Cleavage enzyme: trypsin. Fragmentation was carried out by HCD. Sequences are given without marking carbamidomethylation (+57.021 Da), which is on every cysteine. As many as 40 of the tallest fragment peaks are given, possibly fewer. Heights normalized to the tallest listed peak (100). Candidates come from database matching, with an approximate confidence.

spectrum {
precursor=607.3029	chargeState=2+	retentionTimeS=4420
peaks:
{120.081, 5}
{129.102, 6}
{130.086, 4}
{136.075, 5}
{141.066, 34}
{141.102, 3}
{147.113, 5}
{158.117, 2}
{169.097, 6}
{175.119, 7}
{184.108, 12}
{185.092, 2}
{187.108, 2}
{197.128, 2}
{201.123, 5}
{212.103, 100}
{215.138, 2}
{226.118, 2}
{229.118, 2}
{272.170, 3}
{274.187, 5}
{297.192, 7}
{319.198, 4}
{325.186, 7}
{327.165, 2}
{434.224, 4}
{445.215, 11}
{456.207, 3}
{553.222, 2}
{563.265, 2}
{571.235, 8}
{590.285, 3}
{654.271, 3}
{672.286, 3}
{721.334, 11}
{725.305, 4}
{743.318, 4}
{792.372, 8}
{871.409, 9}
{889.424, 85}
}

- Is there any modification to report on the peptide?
  Yes, it carries carbamylation on the N-terminus.

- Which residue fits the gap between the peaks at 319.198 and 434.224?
  A difference of 115.026 is observed; it matches aspartate (D), residue mass 115.027.

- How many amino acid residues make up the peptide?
  Length: 12 residues.

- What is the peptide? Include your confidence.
  (+43.01)-PALPAGTEDTAK (confidence 0.99)

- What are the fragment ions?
  212.103 is b2+ | 889.424 is y9+ | 141.066 is b1+ | 184.108 is a2+ | 721.334 is y7+ | 445.215 is y9++ | 871.409 is y9-H2O+ | 571.235 is int. PAGTED | 792.372 is y8+ | 297.192 is a3+ | 325.186 is b3+ | 129.102 is y1-H2O+ | 169.097 is int. PA | 147.113 is y1+ | 201.123 is y2-NH3+ | 319.198 is y3+ | 434.224 is y4+ | 130.086 is y1-NH3+ | 456.207 is int. PAGTE | 141.102 is int. PA-CO | 327.165 is int. PAGT | 563.265 is y5+ | 226.118 is int. PAG

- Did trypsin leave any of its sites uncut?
  Zero missed sites.

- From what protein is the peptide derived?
  Gelsolin (GSN, P06396), residues 278 to 289.

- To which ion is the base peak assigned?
  Assignment for m/z 212.103: b2+, i.e. the first 2 residues (PA), charge 1+.

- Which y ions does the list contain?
  y1, y3, y4, y5, y7, y8 and y9.